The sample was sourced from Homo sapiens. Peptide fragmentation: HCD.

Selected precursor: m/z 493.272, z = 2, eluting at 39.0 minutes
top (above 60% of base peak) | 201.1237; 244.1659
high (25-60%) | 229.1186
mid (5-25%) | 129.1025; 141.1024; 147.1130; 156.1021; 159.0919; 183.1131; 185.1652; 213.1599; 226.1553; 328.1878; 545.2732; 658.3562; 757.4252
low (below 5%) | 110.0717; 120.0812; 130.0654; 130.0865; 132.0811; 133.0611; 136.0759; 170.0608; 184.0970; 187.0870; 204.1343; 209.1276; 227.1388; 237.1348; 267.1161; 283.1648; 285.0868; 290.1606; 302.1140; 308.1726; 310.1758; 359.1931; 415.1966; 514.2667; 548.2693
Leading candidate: DIVIWDPK (99%)
Formula: C47H72N10O13
Source protein: Dihydropyrimidinase (DPYS, Q14117)
Matched peaks:
ion	m/z
y1-H2O+	129.1025
y1-NH3+	130.0865
y1+	147.1130
Imm-W	159.0919
internal IV-CO	185.1652
a2+	201.1237
internal IV	213.1599
y2-H2O+	226.1553
y2-NH3+	227.1388
b2+	229.1186
y2+	244.1659
internal WD	302.1140
b3-H2O+	310.1758
b3+	328.1878
y3+	359.1931
internal IWD	415.1966
internal VIWD	514.2667
y4+	545.2732
y5+	658.3562
y6+	757.4252